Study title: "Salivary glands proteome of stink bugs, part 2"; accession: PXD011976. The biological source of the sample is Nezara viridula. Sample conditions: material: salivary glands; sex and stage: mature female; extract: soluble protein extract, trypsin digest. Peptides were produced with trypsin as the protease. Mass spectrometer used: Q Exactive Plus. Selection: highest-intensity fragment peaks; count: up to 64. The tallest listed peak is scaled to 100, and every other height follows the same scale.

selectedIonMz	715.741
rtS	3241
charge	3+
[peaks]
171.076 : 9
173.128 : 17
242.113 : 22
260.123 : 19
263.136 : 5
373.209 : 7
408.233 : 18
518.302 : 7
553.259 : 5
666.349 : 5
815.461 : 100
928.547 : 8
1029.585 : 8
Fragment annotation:
b2-H2O: 171.08
b3-H2O: 242.11
b3: 260.12
b4: 373.21
y8^2: 408.23
y5: 518.30
y8: 815.46
y9: 928.55
y10: 1029.59
Best candidate: STAISLSTELLTLPTVSGVQK
Probability: 0.90
Other contenders: none close
PTMs: none | Chemical formula: C94H165N23O33 | Share of listed intensity explained: 86% | Backbone bonds with an ion: 6 of 20 | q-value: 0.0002 | Stretches of unproven order: S1-A3, S5-L11, P14-V16, S17-K21